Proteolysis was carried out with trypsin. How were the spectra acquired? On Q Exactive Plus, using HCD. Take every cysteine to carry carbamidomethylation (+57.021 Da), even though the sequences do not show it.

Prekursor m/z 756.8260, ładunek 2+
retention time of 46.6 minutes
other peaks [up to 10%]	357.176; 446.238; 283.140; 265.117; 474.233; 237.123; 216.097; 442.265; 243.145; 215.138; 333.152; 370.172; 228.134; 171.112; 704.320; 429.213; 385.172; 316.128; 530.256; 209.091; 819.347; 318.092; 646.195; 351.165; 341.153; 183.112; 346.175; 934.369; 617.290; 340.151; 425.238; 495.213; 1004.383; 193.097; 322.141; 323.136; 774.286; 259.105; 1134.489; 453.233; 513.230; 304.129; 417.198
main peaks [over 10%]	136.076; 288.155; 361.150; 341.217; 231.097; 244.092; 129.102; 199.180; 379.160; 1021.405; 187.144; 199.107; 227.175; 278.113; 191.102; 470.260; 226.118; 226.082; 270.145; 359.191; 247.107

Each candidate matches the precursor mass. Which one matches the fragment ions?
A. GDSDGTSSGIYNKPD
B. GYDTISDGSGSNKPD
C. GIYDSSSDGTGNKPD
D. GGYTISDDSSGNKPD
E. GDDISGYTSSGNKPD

D; GGYTISDDSSGNKPD.

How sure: 99%
Explained peaks:
m/z 136.076: immonium Y
m/z 231.097: y2
m/z 259.105: int. SGN
m/z 278.113: b3
m/z 304.129: int. GYT-H2O
m/z 318.092: int. SDD
m/z 322.141: int. GYT
m/z 351.165: a4
m/z 359.191: y3
m/z 361.150: b4-H2O
m/z 379.160: b4
m/z 417.198: int. TISD
m/z 474.233: b5-H2O
m/z 513.230: y5-NH3
m/z 530.256: y5
m/z 617.290: y6
m/z 704.320: y7
m/z 819.347: y8
m/z 934.369: y9
m/z 1004.383: y10-NH3
m/z 1021.405: y10
m/z 1134.489: y11